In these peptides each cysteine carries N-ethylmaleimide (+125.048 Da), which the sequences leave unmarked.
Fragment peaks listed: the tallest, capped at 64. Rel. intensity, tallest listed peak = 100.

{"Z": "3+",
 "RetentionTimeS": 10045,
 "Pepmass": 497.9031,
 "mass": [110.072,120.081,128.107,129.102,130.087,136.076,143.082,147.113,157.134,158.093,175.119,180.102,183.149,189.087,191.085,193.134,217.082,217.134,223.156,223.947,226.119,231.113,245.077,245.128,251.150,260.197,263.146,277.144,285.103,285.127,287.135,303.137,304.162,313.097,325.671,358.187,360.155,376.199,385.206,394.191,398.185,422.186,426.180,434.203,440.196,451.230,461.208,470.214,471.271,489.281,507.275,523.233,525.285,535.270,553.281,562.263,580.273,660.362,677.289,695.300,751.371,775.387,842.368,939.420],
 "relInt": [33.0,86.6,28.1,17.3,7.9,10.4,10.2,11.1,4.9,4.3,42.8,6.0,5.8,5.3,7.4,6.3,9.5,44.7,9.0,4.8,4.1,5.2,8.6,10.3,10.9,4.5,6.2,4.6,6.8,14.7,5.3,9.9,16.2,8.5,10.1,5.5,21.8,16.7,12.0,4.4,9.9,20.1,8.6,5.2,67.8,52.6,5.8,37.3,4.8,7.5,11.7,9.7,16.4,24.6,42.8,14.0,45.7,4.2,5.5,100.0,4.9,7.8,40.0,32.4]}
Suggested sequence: (+42.01)-LM(+15.99)HIPFDEFER, probability 85%
Calculated mass: 1490.6864 Da | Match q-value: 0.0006 | Taxon: Drosophila melanogaster | Neutral mass: 1490.687 Da | Residues the ladder does not order: L1-M2
What each peak is: imm. H (110.072) | imm. F (120.081) | a1 (128.107) | y1-NH3 (158.093) | y1 (175.119) | int(DE-CO) (217.082) | int(PF-CO) (217.134) | int(HI-CO) (223.156) | y3^2 (226.119) | int(DE) (245.077) | int(PF) (245.128) | int(HI) (251.150) | b4^2 (277.144) | int(M(+15.99)H) (285.103) | b2-H2O (285.127) | y2-NH3 (287.135) | b2 (303.137) | y2 (304.162) | b5^2 (325.671) | int(PFD) (360.155) | b3-CH4SO (376.199) | int(M(+15.99)HI) (398.185) | b3-H2O (422.186) | y3-NH3 (434.203) | b3 (440.196) | y3 (451.230) | y7-H2O^2 (461.208) | y7^2 (470.214) | b4-CH4SO (489.281) | a4 (525.285) | b4-H2O (535.270) | b4 (553.281) | y4-H2O (562.263) | y4 (580.273) | y5-H2O (677.289) | y5 (695.300) | y6 (842.368) | y7 (939.420)

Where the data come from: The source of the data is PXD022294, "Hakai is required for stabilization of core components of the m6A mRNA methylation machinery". Organism of origin: Drosophila melanogaster. Conditions of this sample: strain: S2R+; material: cells; genotype: control knockdown (lacZ dsRNA). The digestion used trypsin. The fragmentation method was HCD, and the measurements were made on Q Exactive Plus.